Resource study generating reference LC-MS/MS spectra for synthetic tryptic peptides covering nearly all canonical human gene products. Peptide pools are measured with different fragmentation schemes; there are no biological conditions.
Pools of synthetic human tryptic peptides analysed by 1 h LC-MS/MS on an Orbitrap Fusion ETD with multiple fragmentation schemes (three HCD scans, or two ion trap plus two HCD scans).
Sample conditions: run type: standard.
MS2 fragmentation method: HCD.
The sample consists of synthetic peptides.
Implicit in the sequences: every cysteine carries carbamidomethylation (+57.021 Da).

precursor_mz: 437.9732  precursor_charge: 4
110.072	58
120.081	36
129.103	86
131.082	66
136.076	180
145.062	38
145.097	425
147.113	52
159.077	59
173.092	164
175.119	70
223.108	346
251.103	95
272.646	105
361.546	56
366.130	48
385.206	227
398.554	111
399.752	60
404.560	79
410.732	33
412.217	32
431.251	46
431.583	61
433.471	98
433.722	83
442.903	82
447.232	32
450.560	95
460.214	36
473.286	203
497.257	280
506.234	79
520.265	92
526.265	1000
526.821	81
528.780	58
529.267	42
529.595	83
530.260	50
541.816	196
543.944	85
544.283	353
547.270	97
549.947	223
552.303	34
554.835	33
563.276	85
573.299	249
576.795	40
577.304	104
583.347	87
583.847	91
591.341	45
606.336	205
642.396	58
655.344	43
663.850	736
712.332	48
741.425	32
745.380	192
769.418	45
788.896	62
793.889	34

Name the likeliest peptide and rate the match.
#1 TASYDEHFRPEKLR (confidence 99%)

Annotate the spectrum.
526.265 [y12³⁺], 663.850 [y10²⁺], 145.097 [a2], 223.108 [int. SY-CO], 497.257 [y11³⁺], 549.947 [y13³⁺], 606.336 [y9²⁺], 473.286 [y7²⁺], 541.816 [y8²⁺], 745.380 [y11²⁺], 136.076 [immonium Y], 173.092 [b2], 433.471 [precursor-H2O⁴⁺], 251.103 [int. SY], 433.722 [precursor-H2O⁴⁺ iso1], 442.903 [y10³⁺], 404.560 [y9³⁺], 175.119 [y1], 131.082 [int. AS-CO], 788.896 [y12²⁺], 399.752 [y6²⁺], 159.077 [int. AS], 110.072 [immonium H], 642.396 [y5], 361.546 [y8³⁺], 366.130 [int. SYD], 120.081 [immonium F]

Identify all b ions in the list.
b2.

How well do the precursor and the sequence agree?
The expected m/z is 437.9733, making the error -0.3 ppm.

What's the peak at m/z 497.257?
m/z 497.257 represents y11³⁺, namely the last 11 residues (YDEHFRPEKLR), charge 3+.